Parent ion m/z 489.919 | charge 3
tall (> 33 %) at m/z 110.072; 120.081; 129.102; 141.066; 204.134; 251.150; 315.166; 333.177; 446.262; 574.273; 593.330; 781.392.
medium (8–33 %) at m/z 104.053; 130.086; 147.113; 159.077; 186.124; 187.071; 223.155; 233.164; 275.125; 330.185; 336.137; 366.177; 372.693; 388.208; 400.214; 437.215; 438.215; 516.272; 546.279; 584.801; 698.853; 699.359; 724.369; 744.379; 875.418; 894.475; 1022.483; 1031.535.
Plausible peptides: {"ADLHHLGMFLEGK": "99%"}
PTMs: none
Elemental formula: C66H102N18O18S
Monoisotopic mass: 1466.7340 Da
Share of listed intensity explained: 92%
Backbone bonds with an ion: 12 of 12
Stretches of unproven order: none
Identified fragments:
104.053,imm. M
110.072,imm. H
120.081,imm. F
129.102,y1-H2O
130.086,y1-NH3
147.113,y1
159.077,a2
186.124,y2-H2O
187.071,b2
204.134,y2
223.155,int. LH-CO
251.150,int. LH
275.125,int. HH
315.166,y3-H2O
333.177,y3
336.137,int. GMF
366.177,int. DLH
372.693,b7^2+
388.208,int. LHH
437.215,b4
438.215,b8^2+
446.262,y4
516.272,y9^2+
546.279,a5
574.273,b5
584.801,y10^2+
593.330,y5
698.853,y12^2+
699.359,y12^2+ iso1
724.369,y6
744.379,b7
781.392,y7
875.418,b8
894.475,y8
1022.483,b9
1031.535,y9

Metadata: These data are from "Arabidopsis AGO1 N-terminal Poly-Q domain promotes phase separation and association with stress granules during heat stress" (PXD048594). Biological source: Arabidopsis thaliana. The sample: material: seedlings, GFP immunoprecipitate. The proteins had been digested by trypsin. Measurements were performed with Q Exactive Plus as the instrument.